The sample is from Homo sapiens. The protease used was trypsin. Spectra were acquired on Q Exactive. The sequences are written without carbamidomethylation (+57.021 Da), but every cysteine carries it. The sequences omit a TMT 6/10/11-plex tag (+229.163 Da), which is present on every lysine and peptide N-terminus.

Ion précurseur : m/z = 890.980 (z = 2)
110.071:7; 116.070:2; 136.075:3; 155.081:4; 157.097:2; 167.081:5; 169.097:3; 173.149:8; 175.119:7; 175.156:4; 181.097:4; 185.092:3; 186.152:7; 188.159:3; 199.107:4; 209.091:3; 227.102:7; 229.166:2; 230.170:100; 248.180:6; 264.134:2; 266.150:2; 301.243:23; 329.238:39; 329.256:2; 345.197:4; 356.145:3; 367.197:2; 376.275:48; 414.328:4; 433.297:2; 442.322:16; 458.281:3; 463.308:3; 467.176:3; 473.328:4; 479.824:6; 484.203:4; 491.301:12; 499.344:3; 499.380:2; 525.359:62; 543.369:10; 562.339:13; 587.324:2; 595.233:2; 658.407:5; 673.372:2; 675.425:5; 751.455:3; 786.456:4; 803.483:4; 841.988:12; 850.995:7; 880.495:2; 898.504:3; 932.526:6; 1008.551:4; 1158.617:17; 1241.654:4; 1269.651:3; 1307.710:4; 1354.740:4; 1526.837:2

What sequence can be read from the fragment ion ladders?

Converting the precursor at m/z 890.980 (2+) to neutral mass gives 1779.945 Da.

Start at 19.018 (water plus a proton) and follow the y series from the C-terminus:
y1 376.275: +357.257 = K(+229.16)
y2 491.301: +115.026 = D
y3 562.339: +71.038 = A
y4 675.425: +113.086 = L/I
y5 803.483: +128.058 = Q
y6 932.526: +129.043 = E
y8 1158.617: +226.091 = a gap (could be E + P, in either order)
From the last y ion to the whole peptide (MH+): 622.34 = an unread stretch

b ladder from the N-terminus, baseline proton = 1.007:
b1 329.238: +328.231 = V with the terminal +229.16
b2 442.322: +113.084 = L/I

The complement of y 1158.617 lies 181.02 from b 442.322: T(+79.97)

The steps fix VLT(ph)<226.091>EQLADK, where a mass stands for residues that they leave open. Leu and Ile weigh the same, so both are written L.

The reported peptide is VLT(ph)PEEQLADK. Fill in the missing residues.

226.091 Da is PE, whose residues add up to 226.095.
Peptide mass: 1779.943 Da (calculated).

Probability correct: 99%
Marked peaks:
| m/z | ion |
|---|---|
| 199.107 | PE-CO internal |
| 209.091 | PE-H2O internal |
| 227.102 | PE internal |
| 230.170 | cleaved tag |
| 301.243 | a1 |
| 329.238 | b1 |
| 356.145 | PEE internal |
| 376.275 | y1 |
| 414.328 | a2 |
| 442.322 | b2 |
| 484.203 | PEEQ internal |
| 491.301 | y2 |
| 525.359 | b3-H3PO4 |
| 562.339 | y3 |
| 675.425 | y4 |
| 751.455 | b5-H3PO4 |
| 786.456 | y5-NH3 |
| 803.483 | y5 |
| 841.988 | p-H3PO4^2 |
| 880.495 | b6-H3PO4 |
| 932.526 | y6 |
| 1008.551 | b7-H3PO4 |
| 1158.617 | y8 |
| 1241.654 | y9-H3PO4 |
| 1307.710 | b10-H3PO4 |
| 1354.740 | y10-H3PO4 |